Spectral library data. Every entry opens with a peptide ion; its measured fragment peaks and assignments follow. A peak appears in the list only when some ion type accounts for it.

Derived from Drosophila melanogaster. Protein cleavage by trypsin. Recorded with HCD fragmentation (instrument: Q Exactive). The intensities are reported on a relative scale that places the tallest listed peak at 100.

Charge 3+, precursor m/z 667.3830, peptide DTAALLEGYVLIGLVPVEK
1033.512=3 "b10"
967.621=7 "y9"
934.452=8 "b9"
854.535=17 "y8"
771.388=9 "b8"
741.450=48 "y7"
684.430=7 "y6"
585.325=6 "b6"
571.345=12 "y5"
472.278=100 "y4"
449.200=5 "internal-EGYV"
433.243=3 "internal-GYVL"
383.266=3 "internal-VLIG"
375.222=3 "y3"
359.156=23 "b4"
350.135=3 "internal-EGY"
341.145=4 "b4-H2O"
326.171=16 "internal-PVE"
320.160=5 "internal-GYV"
300.155=6 "internal-LEG"
288.119=19 "b3"
284.197=7 "internal-LIG"
276.155=17 "y2"
270.181=4 "internal-GLV"
270.108=24 "b3-H2O"
258.144=12 "y2-H2O"
256.165=3 "internal-AAL"
243.134=5 "internal-LE"
227.175=4 "internal-LL"
217.082=10 "b2"
213.160=3 "internal-VL"
199.180=10 "internal-LL-CO"
199.071=22 "b2-H2O"
197.128=11 "internal-VP"
189.087=11 "a2"
185.166=3 "internal-VL-CO"
171.113=5 "internal-IG"
169.133=8 "internal-VP-CO"
147.112=3 "y1"
143.081=3 "internal-AA"
136.076=18 "immonium Y"
129.102=4 "y1-H2O"
Estimated probability: 99%